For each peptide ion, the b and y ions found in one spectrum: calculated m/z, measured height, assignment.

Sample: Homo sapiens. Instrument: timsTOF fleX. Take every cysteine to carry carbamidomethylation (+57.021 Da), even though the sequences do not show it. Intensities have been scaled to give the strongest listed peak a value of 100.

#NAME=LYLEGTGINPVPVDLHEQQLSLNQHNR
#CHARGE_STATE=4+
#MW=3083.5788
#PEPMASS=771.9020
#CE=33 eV
m/z,abundance [%],annotation
390.2387,62,b3
426.2208,32,y3
519.2813,14,b4
554.2794,42,y4
576.3028,13,b5
668.3223,21,y5
677.3505,34,b6
683.8447,42,y11^2
734.3719,27,b7
752.3742,58,y12^2
781.4064,31,y6
808.9162,92,y13^2
847.4560,25,b8
866.4297,47,y14^2
868.4384,14,y7
961.4989,44,b9
964.4903,100,y16^2
1062.5509,21,y18^2
1109.5811,6,y9
1119.5724,27,y19^2
1176.1144,33,y20^2
1204.6251,39,y21^2
1366.6823,7,y11

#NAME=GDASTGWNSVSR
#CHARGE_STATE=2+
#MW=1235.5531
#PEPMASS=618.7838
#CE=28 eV
m/z,abundance [%],annotation
331.1248,49,b4
432.1725,37,b5
448.2514,27,y4
489.1940,40,b6
562.2944,46,y5
675.2733,35,b7
748.3737,75,y6
789.3162,22,b8
805.3951,62,y7
906.4428,100,y8
993.4749,61,y9
1062.4487,41,b11
1064.5120,6,y10

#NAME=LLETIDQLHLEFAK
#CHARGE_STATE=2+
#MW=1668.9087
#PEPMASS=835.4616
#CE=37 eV
m/z,abundance [%],annotation
607.3450,82,y5
685.3767,35,b6
744.4039,36,y6
857.4880,100,y7
926.5193,71,b8
1063.5782,39,b9
1100.5735,64,y9
1213.6576,14,y10
1305.7048,47,b11
1452.7733,14,b12

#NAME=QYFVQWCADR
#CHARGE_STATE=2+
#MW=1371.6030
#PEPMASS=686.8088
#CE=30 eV
m/z,abundance [%],annotation
361.1830,35,y3
439.1976,67,b3
521.2137,100,y4
538.2660,30,b4
707.2930,62,y5
835.3516,53,y6
934.4200,16,y7
1081.4884,55,y8

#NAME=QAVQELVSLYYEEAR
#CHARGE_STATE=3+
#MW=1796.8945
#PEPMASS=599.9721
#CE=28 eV
m/z,abundance [%],annotation
299.1714,10,b3
375.1987,22,y3
415.6876,26,y6^2
427.2299,27,b4
472.2296,42,y7^2
504.2412,29,y4
556.2726,26,b5
565.2798,19,y9^2
667.3046,100,y5
669.3566,21,b6
750.3724,20,y12^2
768.4250,21,b7
830.3679,14,y6
855.4570,17,b8
943.4520,9,y7
968.5411,12,b9
1030.4840,16,y8
1129.5524,7,y9
1131.6045,23,b10
1294.6677,22,b11

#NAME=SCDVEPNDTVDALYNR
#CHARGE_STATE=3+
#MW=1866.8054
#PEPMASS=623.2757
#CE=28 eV
m/z,abundance [%],annotation
363.0969,45,b3
425.7245,70,y7^2
452.2252,60,y3
462.1653,15,b4
565.3093,49,y4
591.2079,83,b5
636.3464,36,y5
639.3097,58,y11^2
688.2607,26,b6
751.3734,100,y6
802.3036,33,b7
850.4418,44,y7
917.3306,53,b8
951.4894,7,y8
1018.3782,35,b9
1066.5164,13,y9
1303.5107,32,b12

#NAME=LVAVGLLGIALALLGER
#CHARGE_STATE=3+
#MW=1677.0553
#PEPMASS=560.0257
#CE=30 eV
m/z,abundance [%],annotation
474.2671,100,y4
619.8952,70,y12^2
658.3882,68,y6
666.4549,40,b7
842.5094,55,y8